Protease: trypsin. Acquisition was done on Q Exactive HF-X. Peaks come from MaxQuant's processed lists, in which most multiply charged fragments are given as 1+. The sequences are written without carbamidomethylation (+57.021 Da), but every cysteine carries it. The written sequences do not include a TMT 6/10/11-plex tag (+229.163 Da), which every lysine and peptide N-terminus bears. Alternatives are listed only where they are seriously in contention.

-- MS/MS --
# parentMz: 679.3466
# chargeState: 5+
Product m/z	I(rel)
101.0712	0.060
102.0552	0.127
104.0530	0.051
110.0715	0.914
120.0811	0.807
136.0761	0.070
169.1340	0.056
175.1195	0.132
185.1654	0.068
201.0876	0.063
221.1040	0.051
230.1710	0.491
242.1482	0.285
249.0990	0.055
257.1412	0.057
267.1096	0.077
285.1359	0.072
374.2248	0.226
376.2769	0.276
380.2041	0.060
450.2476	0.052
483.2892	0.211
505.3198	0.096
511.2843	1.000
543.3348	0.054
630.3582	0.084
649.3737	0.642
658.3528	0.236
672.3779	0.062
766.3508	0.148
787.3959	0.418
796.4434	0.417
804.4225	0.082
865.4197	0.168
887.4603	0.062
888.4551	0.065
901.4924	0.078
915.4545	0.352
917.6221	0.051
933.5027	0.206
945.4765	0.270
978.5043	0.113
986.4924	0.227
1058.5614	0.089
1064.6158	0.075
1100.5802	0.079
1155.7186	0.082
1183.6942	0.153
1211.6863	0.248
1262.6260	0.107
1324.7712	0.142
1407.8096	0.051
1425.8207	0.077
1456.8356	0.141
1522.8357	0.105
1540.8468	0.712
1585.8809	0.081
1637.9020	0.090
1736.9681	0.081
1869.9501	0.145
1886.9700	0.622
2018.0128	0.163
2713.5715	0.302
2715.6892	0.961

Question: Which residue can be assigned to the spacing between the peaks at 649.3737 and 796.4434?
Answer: They sit 147.0697 apart, and that matches phenylalanine (F) (residue mass 147.0684).

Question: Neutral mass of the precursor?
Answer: 3391.697 Da, from (m/z − 1.00728) × 5.

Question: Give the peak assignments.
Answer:
mz,ion
101.07,Q immonium
102.06,E immonium
104.05,M immonium
110.07,H immonium
120.08,F immonium
201.09,AE internal
230.17,cleaved tag
249.10,EH-18 internal
257.14,HF-28 internal
267.11,EH internal
285.14,HF internal
374.22,b2
376.28,y1
483.29,a3
505.32,y2
511.28,b3
630.36,a4
649.37,y4
658.35,b4
787.40,b5
796.44,y5
887.46,a6
915.45,b6
933.50,y6
986.49,b7
1262.63,y9
1456.84,b9
1585.88,b10
1869.95,b13-17
1886.97,b13
2018.01,b14

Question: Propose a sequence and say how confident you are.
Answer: {"SGHFEQAIKEGEDMIAEEHFGSEK": "confident"}